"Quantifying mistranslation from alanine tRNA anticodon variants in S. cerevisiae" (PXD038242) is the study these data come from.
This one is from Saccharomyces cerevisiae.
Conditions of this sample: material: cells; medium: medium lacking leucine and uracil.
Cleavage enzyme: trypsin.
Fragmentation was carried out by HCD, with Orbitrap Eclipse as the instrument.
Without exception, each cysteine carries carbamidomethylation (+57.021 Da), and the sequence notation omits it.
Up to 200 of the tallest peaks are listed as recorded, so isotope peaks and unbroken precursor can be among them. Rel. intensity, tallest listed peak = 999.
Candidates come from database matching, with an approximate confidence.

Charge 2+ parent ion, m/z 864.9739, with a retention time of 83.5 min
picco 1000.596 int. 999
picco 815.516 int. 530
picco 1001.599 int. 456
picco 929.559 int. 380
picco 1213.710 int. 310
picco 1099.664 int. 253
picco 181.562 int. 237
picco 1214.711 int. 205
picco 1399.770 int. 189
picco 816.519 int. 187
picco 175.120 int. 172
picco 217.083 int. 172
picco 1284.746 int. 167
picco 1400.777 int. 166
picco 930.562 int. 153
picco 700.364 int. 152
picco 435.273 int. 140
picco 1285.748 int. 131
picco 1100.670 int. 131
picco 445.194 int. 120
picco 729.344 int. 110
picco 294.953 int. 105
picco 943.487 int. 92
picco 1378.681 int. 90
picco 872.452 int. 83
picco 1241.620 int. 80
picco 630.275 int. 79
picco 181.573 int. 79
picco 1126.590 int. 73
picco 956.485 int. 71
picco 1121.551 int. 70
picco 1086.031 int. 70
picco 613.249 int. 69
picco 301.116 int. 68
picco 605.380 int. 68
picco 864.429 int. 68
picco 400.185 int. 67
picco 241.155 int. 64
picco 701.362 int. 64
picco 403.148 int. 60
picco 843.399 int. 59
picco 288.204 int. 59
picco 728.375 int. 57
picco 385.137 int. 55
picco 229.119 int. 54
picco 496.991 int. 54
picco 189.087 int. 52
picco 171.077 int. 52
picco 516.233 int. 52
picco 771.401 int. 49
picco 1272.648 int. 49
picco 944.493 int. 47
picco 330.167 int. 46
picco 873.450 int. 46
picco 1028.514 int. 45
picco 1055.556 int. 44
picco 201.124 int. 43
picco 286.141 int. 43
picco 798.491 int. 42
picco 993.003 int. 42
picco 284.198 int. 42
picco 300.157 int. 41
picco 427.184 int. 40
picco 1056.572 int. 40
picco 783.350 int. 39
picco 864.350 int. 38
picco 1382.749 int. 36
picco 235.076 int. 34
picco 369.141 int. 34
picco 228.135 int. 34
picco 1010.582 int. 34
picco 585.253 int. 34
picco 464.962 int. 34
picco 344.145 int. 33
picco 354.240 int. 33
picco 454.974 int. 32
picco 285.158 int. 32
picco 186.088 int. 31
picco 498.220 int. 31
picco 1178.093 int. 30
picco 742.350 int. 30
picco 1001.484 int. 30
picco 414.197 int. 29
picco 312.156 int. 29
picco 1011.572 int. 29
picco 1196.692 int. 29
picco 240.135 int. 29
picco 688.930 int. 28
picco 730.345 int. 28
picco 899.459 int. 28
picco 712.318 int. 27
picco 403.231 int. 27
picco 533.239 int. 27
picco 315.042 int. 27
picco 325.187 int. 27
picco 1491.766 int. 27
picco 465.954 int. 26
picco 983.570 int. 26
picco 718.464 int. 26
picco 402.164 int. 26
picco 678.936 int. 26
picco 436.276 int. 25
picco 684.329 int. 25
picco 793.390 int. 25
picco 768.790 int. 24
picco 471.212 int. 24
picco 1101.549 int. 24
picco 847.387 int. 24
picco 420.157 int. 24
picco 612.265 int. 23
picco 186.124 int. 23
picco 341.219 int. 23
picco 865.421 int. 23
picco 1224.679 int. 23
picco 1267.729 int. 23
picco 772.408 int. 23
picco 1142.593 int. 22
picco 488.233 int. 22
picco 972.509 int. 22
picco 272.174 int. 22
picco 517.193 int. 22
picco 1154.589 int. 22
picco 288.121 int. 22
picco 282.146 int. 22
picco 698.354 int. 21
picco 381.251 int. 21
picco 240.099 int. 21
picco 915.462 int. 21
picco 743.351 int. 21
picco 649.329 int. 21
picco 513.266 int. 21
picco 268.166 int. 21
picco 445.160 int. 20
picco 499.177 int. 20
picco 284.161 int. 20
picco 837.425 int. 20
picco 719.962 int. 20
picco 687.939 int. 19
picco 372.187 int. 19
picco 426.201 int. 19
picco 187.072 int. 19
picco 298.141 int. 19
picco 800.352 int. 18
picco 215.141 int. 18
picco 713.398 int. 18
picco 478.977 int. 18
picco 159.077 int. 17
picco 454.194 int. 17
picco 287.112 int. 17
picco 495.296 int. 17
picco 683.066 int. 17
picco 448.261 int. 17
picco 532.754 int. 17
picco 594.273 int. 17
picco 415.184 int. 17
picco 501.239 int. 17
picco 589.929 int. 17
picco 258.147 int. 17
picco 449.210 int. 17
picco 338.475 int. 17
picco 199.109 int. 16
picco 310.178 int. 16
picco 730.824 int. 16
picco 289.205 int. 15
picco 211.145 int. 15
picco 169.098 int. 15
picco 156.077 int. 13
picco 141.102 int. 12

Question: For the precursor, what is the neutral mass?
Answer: The m/z less the proton mass (1.00728), all multiplied by 2, is 1727.933 Da.

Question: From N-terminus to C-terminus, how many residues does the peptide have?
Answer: A total of 15 residues.

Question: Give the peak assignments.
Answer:
- y1 +R, 175.120
- y2 +L, 288.204
- y3 +F, 435.273
- y4 +K[+42.0106], 605.380
- y5 +L, 718.464
- y6 +P, 815.516
- y7 +N, 929.559
- y8 +A, 1000.596
- y9 +V, 1099.664
- y10 +N, 1213.710
- y11 +A, 1284.746
- y12 +D, 1399.770
- b2 +TD, 217.083
- b3 +I, 330.167
- b4 +D, 445.194
- b5 +A, 516.233
- b6 +N, 630.275
- b7 +V, 729.344
- y6-NH3, 798.491
- y8-NH3, 983.570
- y10-NH3, 1196.692
- y11-NH3, 1267.729
- y12-NH3, 1382.749
- b3-H2O, 312.156
- b4-H2O, 427.184
- b5-H2O, 498.220
- b6-H2O, 612.265
- b6-NH3, 613.249
- b7-NH3, 712.318
- b8-NH3, 783.350
- a2, 189.087
- a5, 488.233
- internal DA-CO, 159.077
- internal AN, 186.088
- internal DA, 187.072
- internal DI-CO, 201.124
- internal PL, 211.145
- internal DI, 229.119
- internal LK[+42.0106], 284.198
- internal ANV, 285.158
- internal IDA, 300.157
- internal DAN, 301.116
- internal NPL, 325.187
- internal DID, 344.145
- internal PLK[+42.0106], 381.251
- internal DANV, 400.185
- internal IDAN, 414.197
- internal DIDA, 415.184
- internal NPLK[+42.0106], 495.296
- y2 isotope, 289.205
- y3 isotope, 436.276
- b7 isotope, 730.345
- y6 isotope, 816.519
- y7 isotope, 930.562
- y8 isotope, 1001.599
- y9 isotope, 1100.670
- y10 isotope, 1214.711
- y11 isotope, 1285.748
- y12 isotope, 1400.777

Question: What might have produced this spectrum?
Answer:
#1 TDIDANVANPLK[+42.0106]FLR [secure]